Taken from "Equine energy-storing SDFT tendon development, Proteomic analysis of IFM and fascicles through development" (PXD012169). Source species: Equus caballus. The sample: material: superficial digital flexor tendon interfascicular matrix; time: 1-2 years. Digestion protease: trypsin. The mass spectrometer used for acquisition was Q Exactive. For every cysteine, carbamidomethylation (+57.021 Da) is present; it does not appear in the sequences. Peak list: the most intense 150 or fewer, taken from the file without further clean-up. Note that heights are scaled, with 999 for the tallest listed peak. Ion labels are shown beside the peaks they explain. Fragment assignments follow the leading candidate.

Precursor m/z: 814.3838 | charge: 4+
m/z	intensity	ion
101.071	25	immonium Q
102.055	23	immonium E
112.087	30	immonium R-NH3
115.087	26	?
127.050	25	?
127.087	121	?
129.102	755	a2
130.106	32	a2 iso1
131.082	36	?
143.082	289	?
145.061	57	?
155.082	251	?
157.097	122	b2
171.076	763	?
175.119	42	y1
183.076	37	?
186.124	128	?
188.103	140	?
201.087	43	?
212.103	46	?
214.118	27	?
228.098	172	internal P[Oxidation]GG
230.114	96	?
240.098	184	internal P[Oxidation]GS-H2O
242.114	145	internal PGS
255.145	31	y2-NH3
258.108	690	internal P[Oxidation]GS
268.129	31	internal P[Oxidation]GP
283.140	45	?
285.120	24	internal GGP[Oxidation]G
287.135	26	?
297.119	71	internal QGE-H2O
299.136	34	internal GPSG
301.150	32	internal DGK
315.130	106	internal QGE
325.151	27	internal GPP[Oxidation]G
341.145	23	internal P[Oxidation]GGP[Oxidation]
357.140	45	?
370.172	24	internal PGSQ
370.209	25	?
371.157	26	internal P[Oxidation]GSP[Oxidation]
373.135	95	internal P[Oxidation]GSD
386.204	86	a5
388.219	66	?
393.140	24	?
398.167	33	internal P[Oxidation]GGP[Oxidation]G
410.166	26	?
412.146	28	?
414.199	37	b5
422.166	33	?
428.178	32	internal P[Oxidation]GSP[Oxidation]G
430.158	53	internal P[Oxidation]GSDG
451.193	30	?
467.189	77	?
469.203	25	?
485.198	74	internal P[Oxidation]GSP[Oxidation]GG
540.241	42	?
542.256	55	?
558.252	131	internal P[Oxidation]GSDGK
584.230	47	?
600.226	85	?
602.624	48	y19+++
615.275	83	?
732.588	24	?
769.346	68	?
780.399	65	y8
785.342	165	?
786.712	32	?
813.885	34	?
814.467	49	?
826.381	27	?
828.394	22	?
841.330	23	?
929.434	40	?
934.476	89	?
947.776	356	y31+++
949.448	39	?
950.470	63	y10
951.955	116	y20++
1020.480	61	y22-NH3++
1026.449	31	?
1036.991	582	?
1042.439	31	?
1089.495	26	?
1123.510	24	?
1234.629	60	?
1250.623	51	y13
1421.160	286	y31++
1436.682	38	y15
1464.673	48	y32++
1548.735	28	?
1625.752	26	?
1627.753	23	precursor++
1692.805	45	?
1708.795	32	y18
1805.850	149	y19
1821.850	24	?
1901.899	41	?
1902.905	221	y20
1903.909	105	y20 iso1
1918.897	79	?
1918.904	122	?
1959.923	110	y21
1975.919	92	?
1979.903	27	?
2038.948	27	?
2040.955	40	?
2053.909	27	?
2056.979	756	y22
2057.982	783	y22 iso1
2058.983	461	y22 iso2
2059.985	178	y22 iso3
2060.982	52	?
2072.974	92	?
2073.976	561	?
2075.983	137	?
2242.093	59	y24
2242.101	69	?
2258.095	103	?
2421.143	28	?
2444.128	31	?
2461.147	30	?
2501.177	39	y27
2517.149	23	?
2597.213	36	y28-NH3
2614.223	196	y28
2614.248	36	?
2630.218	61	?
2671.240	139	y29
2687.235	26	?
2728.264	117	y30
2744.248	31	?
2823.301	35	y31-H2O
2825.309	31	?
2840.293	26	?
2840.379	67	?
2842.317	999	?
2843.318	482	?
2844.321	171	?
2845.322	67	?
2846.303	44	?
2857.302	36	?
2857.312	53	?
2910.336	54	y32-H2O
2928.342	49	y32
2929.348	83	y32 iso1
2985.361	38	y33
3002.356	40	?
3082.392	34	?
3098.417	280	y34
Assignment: GVP[Oxidation]GSP[Oxidation]GGP[Oxidation]GSDGKPGPPGSQGESGRP[Oxidation]GPP[Oxidation]GPSGPR (prob. 40%); else GVP[Oxidation]GSP[Oxidation]GGPGSDGKP[Oxidation]GPPGSQGESGRP[Oxidation]GPPGPSGP[Oxidation]R (prob. 20%); else GVP[Oxidation]GSPGGP[Oxidation]GSDGKP[Oxidation]GPPGSQGESGRP[Oxidation]GPPGPSGP[Oxidation]R (prob. 10%)
Same sequence; the site is what is uncertain.